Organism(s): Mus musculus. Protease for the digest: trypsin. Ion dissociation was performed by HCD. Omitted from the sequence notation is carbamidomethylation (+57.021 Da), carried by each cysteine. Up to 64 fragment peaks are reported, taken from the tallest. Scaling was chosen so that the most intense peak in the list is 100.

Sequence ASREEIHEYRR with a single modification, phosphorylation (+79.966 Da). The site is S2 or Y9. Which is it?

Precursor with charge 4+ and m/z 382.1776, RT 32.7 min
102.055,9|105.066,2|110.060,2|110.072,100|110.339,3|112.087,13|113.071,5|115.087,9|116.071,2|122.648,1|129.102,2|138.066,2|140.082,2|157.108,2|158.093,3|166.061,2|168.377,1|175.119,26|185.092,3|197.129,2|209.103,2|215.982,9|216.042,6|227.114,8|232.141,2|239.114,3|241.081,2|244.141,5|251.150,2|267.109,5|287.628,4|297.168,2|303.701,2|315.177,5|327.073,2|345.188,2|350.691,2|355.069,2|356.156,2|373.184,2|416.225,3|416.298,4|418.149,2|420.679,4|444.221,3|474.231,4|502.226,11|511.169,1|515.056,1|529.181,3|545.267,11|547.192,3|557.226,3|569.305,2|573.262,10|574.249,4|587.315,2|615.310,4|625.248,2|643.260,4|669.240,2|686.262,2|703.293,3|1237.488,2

There is a fit between b3 at 315.177, b5 at 573.262 and y3 at 574.249 and Y9, and none between b3 at 315.177, b5 at 573.262 and y3 at 574.249 and S2. The modification is on Y9: ASREEIHEY[Phospho]RR.

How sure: 0.99
Assigned peaks: y1 = 175.119, y3 = 574.249, y3^2 = 287.628, y4 = 703.293, y5^2 = 420.679, b3 = 315.177, b3^2 = 158.093, b4 = 444.221, b5 = 573.262, y1-H2O = 157.108, y3-NH3 = 557.226, y4-NH3 = 686.262, b3-H2O = 297.168, a4 = 416.225, a5 = 545.267, int HE-CO = 239.114, int SR = 244.141, int IH = 251.150, int HE = 267.109, int SRE = 373.184, int SREE = 502.226, int EY[Phospho]R-H2O = 511.169, int EY[Phospho]R = 529.181, imm. E = 102.055, imm. H = 110.072, imm. R-NH3 = 112.087, imm. Y(ph) = 216.042